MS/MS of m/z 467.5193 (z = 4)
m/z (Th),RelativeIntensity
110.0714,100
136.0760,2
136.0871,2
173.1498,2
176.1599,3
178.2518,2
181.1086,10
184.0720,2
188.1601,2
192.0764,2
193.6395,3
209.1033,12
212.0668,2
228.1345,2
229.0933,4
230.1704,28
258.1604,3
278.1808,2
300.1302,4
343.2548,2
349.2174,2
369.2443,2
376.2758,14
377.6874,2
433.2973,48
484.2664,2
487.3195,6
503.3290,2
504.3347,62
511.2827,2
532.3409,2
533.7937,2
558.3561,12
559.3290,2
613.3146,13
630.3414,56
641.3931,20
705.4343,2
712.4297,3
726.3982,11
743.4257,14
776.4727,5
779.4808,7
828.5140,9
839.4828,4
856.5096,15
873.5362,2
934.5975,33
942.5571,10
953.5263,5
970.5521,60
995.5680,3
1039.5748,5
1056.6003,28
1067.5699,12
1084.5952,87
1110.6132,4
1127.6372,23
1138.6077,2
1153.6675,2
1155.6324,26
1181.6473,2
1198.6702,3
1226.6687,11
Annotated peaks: 110.0714 imm. H, 181.1086 int(AH-CO), 193.6395 b1^2+, 209.1033 int(AH), 228.1345 int(LN), 229.0933 int(NN), 230.1704 whole tag, 258.1604 b2^2+, 300.1302 int(NNA), 376.2758 y1, 433.2973 y2, 487.3195 a2, 504.3347 y3, 533.7937 b7-H2O^2+, 613.3146 b3-NH3, 630.3414 b3, 641.3931 y4, 712.4297 y5, 726.3982 b4-NH3, 743.4257 b4, 828.5140 a5, 839.4828 b5-NH3, 856.5096 b5, 942.5571 a6, 953.5263 b6-NH3, 970.5521 b6, 1056.6003 a7, 1067.5699 b7-NH3, 1084.5952 b7, 1127.6372 a8, 1138.6077 b8-NH3, 1155.6324 b8, 1198.6702 a9, 1226.6687 b9
Suggested sequence: [TMT6plex]-REDLLNNAAHAGK[TMT6plex] [confident]
Calculated monoisotopic mass: 1866.0477 Da
Share of listed intensity explained: 86%

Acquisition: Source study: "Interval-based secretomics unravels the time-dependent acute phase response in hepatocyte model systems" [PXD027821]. Source species: Homo sapiens. Sample conditions: material: secretome (cell culture supernatant). Proteolysis: trypsin. Which instrument? Q Exactive.